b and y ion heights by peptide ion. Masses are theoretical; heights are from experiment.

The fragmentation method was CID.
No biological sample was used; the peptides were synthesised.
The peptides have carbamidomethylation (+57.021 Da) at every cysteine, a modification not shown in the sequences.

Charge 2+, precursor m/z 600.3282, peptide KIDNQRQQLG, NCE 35
-----
189.1234: 2 [y2]
242.1863: 3 [b2]
317.1819: 2 [y3]
357.2133: 19 [b3]
378.2116: 1 [b6++]
422.2252: 2 [y7++]
442.2408: 6 [b7++]
445.2405: 2 [y4]
471.2562: 4 [b4]
479.7387: 3 [y8++]
506.2701: 39 [b8++]
536.2807: 8 [y9++]
562.8122: 100 [b9++]
729.4002: 6 [y6]
755.4158: 6 [b6]
843.4431: 52 [y7]
883.4744: 15 [b7]
958.4701: 54 [y8]
1011.5330: 2 [b8]
1071.5542: 32 [y9]
-----

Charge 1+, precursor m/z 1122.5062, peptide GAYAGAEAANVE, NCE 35
-----
620.2675: 3 [b7]
691.3046: 6 [b8]
760.3472: 2 [y8]
762.3417: 13 [b9]
831.3843: 5 [y9]
876.3846: 13 [b10]
975.4531: 100 [b11]
994.4476: 4 [y10]
-----

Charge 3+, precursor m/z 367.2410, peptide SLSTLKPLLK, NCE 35
-----
201.1234: 10 [b2]
235.6705: 1 [y4++]
406.7838: 2 [y7++]
450.2999: 100 [y8++]
470.3337: 3 [y4]
506.8419: 3 [y9++]
-----

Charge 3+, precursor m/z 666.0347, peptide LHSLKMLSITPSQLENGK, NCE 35
-----
251.1503: 13 [b2]
318.1772: 4 [y3]
338.1823: 2 [b3]
388.2009: 1 [y7++]
412.2466: 4 [b7++]
436.7273: 66 [y8++]
447.2198: 7 [y4]
451.2664: 2 [b4]
455.7626: 4 [b8++]
487.2511: 30 [y9++]
512.3046: 11 [b9++]
543.7931: 3 [y10++]
560.3038: 10 [y5]
562.8284: 66 [b10++]
579.3613: 4 [b5]
587.3091: 2 [y11++]
611.3549: 3 [b11++]
643.8512: 3 [y12++]
654.8708: 51 [b12++]
688.3624: 6 [y6]
710.4018: 4 [b6]
718.9001: 4 [b13++]
773.4189: 3 [y14++]
775.3945: 28 [y7]
823.4858: 4 [b7]
829.9609: 3 [y15++]
839.9634: 4 [b15++]
872.4472: 100 [y8]
873.4769: 99 [y16++]
896.9849: 4 [b16++]
910.5179: 4 [b8]
925.4957: 5 [b17++]
942.0064: 1 [y17++]
973.4949: 22 [y9]
1023.6019: 10 [b9]
1086.5790: 3 [y10]
1124.6497: 20 [b10]
1173.6110: 2 [y11]
-----

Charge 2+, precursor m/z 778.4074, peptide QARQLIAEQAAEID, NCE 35
-----
247.1288: 3 [y2]
376.1714: 3 [y3]
447.2086: 5 [y4]
518.2457: 8 [y5]
519.7881: 4 [b9++]
555.3067: 11 [b10++]
590.8253: 7 [b11++]
646.3043: 33 [y6]
655.3466: 100 [b12++]
678.8595: 2 [y12++]
710.4308: 2 [b6]
711.8886: 95 [b13++]
714.3781: 4 [y13++]
910.5105: 12 [b8]
1038.5691: 15 [b9]
1109.6062: 11 [b10]
1180.6433: 12 [b11]
1309.6859: 6 [b12]
-----

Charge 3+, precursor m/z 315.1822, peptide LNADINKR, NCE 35
-----
228.1343: 8 [b2]
265.6741: 13 [y4++]
323.1876: 3 [y5++]
358.7061: 68 [y6++]
414.1983: 3 [b4]
415.7276: 100 [y7++]
-----

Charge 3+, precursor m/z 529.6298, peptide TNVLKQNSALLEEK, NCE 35
-----
216.0979: 24 [b2]
276.1554: 4 [y2]
315.1663: 15 [b3]
316.1867: 6 [y5++]
399.7271: 4 [b7++]
405.1980: 6 [y3]
428.2504: 6 [b4]
443.2431: 8 [b8++]
452.2427: 2 [y8++]
478.7616: 8 [b9++]
516.2720: 2 [y9++]
518.2820: 59 [y4]
535.3036: 1 [b10++]
556.3453: 1 [b5]
580.3195: 11 [y10++]
591.8457: 3 [b11++]
631.3661: 28 [y5]
636.8615: 41 [y11++]
656.3670: 3 [b12++]
684.4039: 2 [b6]
686.3958: 100 [y12++]
702.4033: 19 [y6]
720.8883: 1 [b13++]
743.4172: 6 [y13++]
789.4352: 4 [y7]
798.4468: 1 [b7]
885.4789: 2 [b8]
956.5160: 2 [b9]
-----

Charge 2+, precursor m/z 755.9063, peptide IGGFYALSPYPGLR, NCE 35
-----
375.2027: 2 [b4]
442.2773: 24 [y4]
538.2660: 6 [b5]
605.3406: 3 [y5]
609.3031: 29 [b6]
702.3933: 85 [y6]
722.3872: 32 [b7]
789.4254: 100 [y7]
809.4192: 8 [b8]
902.5094: 42 [y8]
973.5466: 31 [y9]
1069.5353: 16 [b10]
1136.6099: 16 [y10]
1336.6936: 3 [b13]
-----

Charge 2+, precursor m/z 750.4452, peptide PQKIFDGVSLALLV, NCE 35
-----
226.1186: 5 [b2]
231.1703: 5 [y2]
344.2544: 6 [y3]
354.2136: 23 [b3]
415.2915: 10 [y4]
443.2451: 1 [b8++]
467.2976: 19 [b4]
528.3755: 4 [y5]
543.3031: 6 [b10++]
578.8217: 26 [b11++]
614.3661: 24 [b5]
615.4076: 38 [y6]
635.3637: 70 [b12++]
637.8896: 4 [y12++]
691.9058: 100 [b13++]
701.9188: 8 [y13++]
714.4760: 8 [y7]
729.3930: 44 [b6]
771.4974: 4 [y8]
786.4145: 16 [b7]
885.4828: 71 [b8]
886.5244: 35 [y9]
972.5149: 12 [b9]
1033.5928: 7 [y10]
1085.5990: 23 [b10]
1146.6769: 2 [y11]
1156.6361: 28 [b11]
1269.7201: 27 [b12]
1274.7719: 5 [y12]
-----

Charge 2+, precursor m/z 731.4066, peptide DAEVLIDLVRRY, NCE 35
-----
316.1139: 23 [b3]
338.1823: 7 [y2]
411.2350: 6 [y6++]
415.1823: 22 [b4]
467.7771: 1 [y7++]
494.2834: 1 [y3]
524.3191: 6 [y8++]
528.2664: 25 [b5]
573.8533: 32 [y9++]
593.3518: 28 [y4]
638.3746: 7 [y10++]
640.8697: 22 [b11++]
641.3505: 59 [b6]
673.8932: 100 [y11++]
706.4359: 67 [y5]
756.3774: 9 [b7]
821.4628: 7 [y6]
869.4615: 3 [b8]
934.5469: 3 [y7]
1047.6310: 3 [y8]
1124.6310: 10 [b10]
-----